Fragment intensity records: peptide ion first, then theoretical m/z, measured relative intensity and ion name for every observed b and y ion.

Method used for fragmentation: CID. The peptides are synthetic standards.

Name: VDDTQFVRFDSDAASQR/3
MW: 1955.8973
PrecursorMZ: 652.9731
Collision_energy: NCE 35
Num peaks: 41
215.103 5 b2
231.127 1 y4^2+
266.646 1 y5^2+
303.178 3 y2
324.159 1 y6^2+
330.130 4 b3
367.675 1 y7^2+
390.210 20 y3
425.188 1 y8^2+
431.177 7 b4
461.247 36 y4
481.241 10 b8^2+
498.723 1 y9^2+
532.284 25 y5
554.775 4 b9^2+
559.236 14 b5
576.773 70 y10^2+
612.288 28 b10^2+
626.307 39 y11^2+
647.311 13 y6
699.842 64 y12^2+
706.304 10 b6
713.318 25 b12^2+
734.343 35 y7
748.836 31 b13^2+
763.871 19 y13^2+
784.355 22 b14^2+
805.373 20 b7
814.395 25 y14^2+
827.871 5 b15^2+
849.370 7 y8
871.908 100 y15^2+
891.900 3 b16^2+
929.422 39 y16^2+
961.474 5 b8
996.438 7 y9
1108.542 1 b9
1223.569 1 b10
1310.601 1 b11
1398.676 1 y12
1425.628 1 b12

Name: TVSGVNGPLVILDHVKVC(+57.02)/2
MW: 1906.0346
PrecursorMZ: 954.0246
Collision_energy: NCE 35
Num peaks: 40
278.117 1 y2
288.155 1 b3
345.177 2 b4
406.212 17 y3
444.245 2 b5
505.280 8 y4
558.288 3 b6
598.347 3 y10^2+
615.310 4 b7
642.339 22 y5
675.384 19 y12^2+
712.362 4 b8
732.406 15 y13^2+
751.422 6 b15^2+
757.366 26 y6
781.940 8 y14^2+
810.451 20 y15^2+
815.470 17 b16^2+
825.446 9 b9
853.967 71 y16^2+
865.004 100 b17^2+
870.450 37 y7
903.501 9 y17^2+
924.515 16 b10
983.534 41 y8
1037.599 9 b11
1082.603 12 y9
1150.683 10 b12
1195.687 7 y10
1265.710 8 b13
1292.740 24 y11
1349.761 25 y12
1402.769 11 b14
1463.804 33 y13
1501.837 20 b15
1562.872 1 y14
1619.894 3 y15
1629.932 5 b16
1706.926 3 y16
1729.001 1 b17

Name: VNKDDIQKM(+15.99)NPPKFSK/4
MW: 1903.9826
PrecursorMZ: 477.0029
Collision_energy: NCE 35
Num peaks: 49
147.113 1 y1
170.441 1 y4^3+
191.110 1 y3^2+
214.119 4 b2
229.124 1 b4^2+
234.145 1 y2
235.143 1 y6^3+
255.158 1 y4^2+
273.157 1 y7^3+
286.637 1 b5^2+
322.169 1 y8^3+
342.214 2 b3
343.179 4 b6^2+
352.211 4 y6^2+
363.518 1 b9^3+
364.867 2 y9^3+
381.213 3 y3
407.209 2 b7^2+
407.553 3 y10^3+
409.232 1 y7^2+
433.884 5 b11^3+
457.241 35 b4
466.234 1 b12^3+
471.256 1 b8^2+
482.750 3 y8^2+
508.933 1 b13^3+
509.308 1 y4
546.797 19 y9^2+
557.956 2 b14^3+
572.267 28 b5
586.966 12 b15^3+
601.795 9 b10^2+
602.645 100 y15^3+
606.361 14 y5
610.826 6 y10^2+
650.322 2 b11^2+
667.368 5 y11^2+
685.352 5 b6
698.848 1 b12^2+
703.414 5 y6
724.882 3 y12^2+
762.896 1 b13^2+
782.395 11 y13^2+
813.410 2 b7
817.457 2 y7
836.430 1 b14^2+
903.464 1 y15^2+
941.505 1 b8
964.492 1 y8

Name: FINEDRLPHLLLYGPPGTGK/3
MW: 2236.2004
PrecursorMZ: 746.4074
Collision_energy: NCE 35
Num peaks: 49
230.132 1 y5^2+
261.160 1 b2
305.182 1 y3
307.169 1 y7^2+
362.203 1 y4
375.203 1 b3
388.190 1 b6^2+
388.701 1 y8^2+
445.243 1 y9^2+
459.256 3 y5
493.259 1 b8^2+
504.245 2 b4
556.309 31 y6
558.327 3 y11^2+
561.788 45 b9^2+
613.330 48 y7
618.330 68 b10^2+
619.272 20 b5
626.856 1 y12^2+
674.872 100 b11^2+
675.382 100 y13^2+
731.414 79 b12^2+
731.924 79 y14^2+
775.373 3 b6
776.394 58 y8
809.975 16 y15^2+
812.946 42 b13^2+
841.457 43 b14^2+
867.489 4 y16^2+
888.457 9 b7
889.478 44 y9
932.010 2 y17^2+
967.020 2 b17^2+
985.510 2 b8
989.031 27 y18^2+
1002.562 26 y10
1017.544 5 b18^2+
1046.055 5 b19^2+
1115.646 10 y11
1122.569 6 b9
1235.653 1 b10
1252.705 1 y12
1348.737 1 b11
1349.758 1 y13
1461.821 1 b12
1462.842 1 y14
1624.885 1 b13
1681.906 1 b14
1863.012 1 y17

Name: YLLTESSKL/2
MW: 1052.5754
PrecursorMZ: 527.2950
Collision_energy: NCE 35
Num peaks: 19
260.197 2 y2
277.155 48 b2
282.155 1 y5^2+
332.679 1 y6^2+
347.229 2 y3
389.221 4 y7^2+
390.239 13 b3
434.261 9 y4
445.763 2 y8^2+
461.748 50 b8^2+
491.286 6 b4
563.304 11 y5
620.329 6 b5
664.351 40 y6
707.361 2 b6
777.435 100 y7
794.393 5 b7
890.519 3 y8
922.488 22 b8